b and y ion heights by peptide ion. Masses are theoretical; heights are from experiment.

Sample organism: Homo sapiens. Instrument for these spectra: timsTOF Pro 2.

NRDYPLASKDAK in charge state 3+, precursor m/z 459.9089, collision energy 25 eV
549.242/100(b4) 619.341/43(y6) 323.651/33(b5 2+) 386.178/32(b3)
275.124/29(b4 2+) 732.425/25(y7) 759.378/23(b6) 616.307/23(b11 2+)
415.243/22(y8 2+) 580.788/21(b10 2+) 548.304/18(y5) 829.478/17(y8)
333.177/16(y3) 917.448/16(b8) 461.272/11(y4) 830.416/8(b7)
271.151/4(b2)

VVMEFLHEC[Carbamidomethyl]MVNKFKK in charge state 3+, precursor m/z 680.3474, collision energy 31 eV
920.949/100(y14 2+) 664.414/50(y5) 660.831/42(y10 2+) 717.373/39(y11 2+)
946.965/39(b15 2+) 719.380/37(b6) 422.276/34(y3) 688.314/33(b11 2+)
856.439/30(b7) 275.208/28(y2) 527.780/28(y8 2+) 985.481/27(b8)
606.296/26(b5) 1320.655/18(y10) 970.483/16(y15 2+) 855.429/14(y13 2+)
790.907/8(y12 2+) 493.244/7(b8 2+)

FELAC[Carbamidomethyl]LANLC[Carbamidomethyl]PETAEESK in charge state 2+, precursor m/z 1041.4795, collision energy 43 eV
1050.441/100(y9) 563.267/62(y5) 492.230/57(y4) 805.391/55(b7)
1163.525/53(y10) 461.239/51(b4) 734.354/49(b6) 621.270/48(b5)
1348.605/48(y12) 890.410/46(y8) 1192.549/44(b10) 1621.720/39(y14)
1032.518/23(b9) 919.434/16(b8)

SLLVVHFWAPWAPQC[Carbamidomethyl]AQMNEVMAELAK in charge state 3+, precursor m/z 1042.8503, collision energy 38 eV
860.397/100(y15 2+) 1053.588/69(b9) 704.382/67(b12 2+) 982.551/64(b8)
575.824/63(b10 2+) 796.472/62(b7) 895.915/60(y16 2+) 1407.757/59(b12)
1150.641/54(b10) 668.864/53(b11 2+) 1037.481/50(y18 2+) 1073.000/49(y19 2+)
527.298/49(b9 2+) 761.423/45(y7) 896.953/41(b15 2+) 1183.564/40(b20 2+)
932.472/39(b16 2+) 1233.098/39(b21 2+) 1334.137/35(b23 2+) 988.955/33(y17 2+)
1334.644/31(y12) 662.354/30(y6) 747.841/30(y13 2+) 649.403/29(b6)
1062.021/29(b18 2+) 632.307/29(y11 2+) 1004.508/28(y9) 1336.720/28(b11)
460.277/28(y4) 331.234/27(y3) 890.465/27(y8) 531.314/21(y5)
512.344/21(b5) 1622.734/18(y14) 1263.607/16(y11) 218.150/4(y2)
1135.549/4(y10)

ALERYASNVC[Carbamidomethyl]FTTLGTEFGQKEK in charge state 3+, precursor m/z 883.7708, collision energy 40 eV
619.325/100(y11 2+) 568.801/56(y10 2+) 736.399/55(y6) 669.849/47(y12 2+)
1164.547/46(b10) 865.441/42(y7) 1004.516/40(b9) 1023.511/24(y9)
1338.690/16(y12)

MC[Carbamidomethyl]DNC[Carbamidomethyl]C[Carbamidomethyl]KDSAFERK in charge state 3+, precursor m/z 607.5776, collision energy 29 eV
765.327/100(y12 2+) 650.362/84(y5) 845.343/78(y13 2+) 681.179/76(b5)
707.814/76(y11 2+) 290.166/75(y4 2+) 292.078/73(b2) 852.421/71(y7)
650.792/70(y10 2+) 407.105/61(b3) 432.257/54(y3) 521.148/50(b4)
579.325/50(y4) 303.214/49(y2) 980.516/30(y8) 1242.401/16(b10)
737.394/7(y6)

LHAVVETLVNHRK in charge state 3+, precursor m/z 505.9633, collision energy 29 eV
653.384/100(y5) 554.316/54(y4) 633.370/53(y11 2+) 597.851/36(y10 2+)
498.783/36(y8 2+) 327.196/28(y5 2+) 1095.627/26(y9) 766.468/24(y6)
251.150/22(b2) 750.414/22(b7) 548.317/21(y9 2+) 303.214/21(y2)
649.367/20(b6) 322.187/20(b3) 434.262/18(y7 2+) 520.324/18(b5)
421.256/17(b4) 277.662/17(y4 2+) 863.499/16(b8) 440.273/15(y3)
701.899/14(y12 2+) 607.338/12(b11 2+) 996.559/11(y8) 867.516/9(y7)
1194.695/2(y10)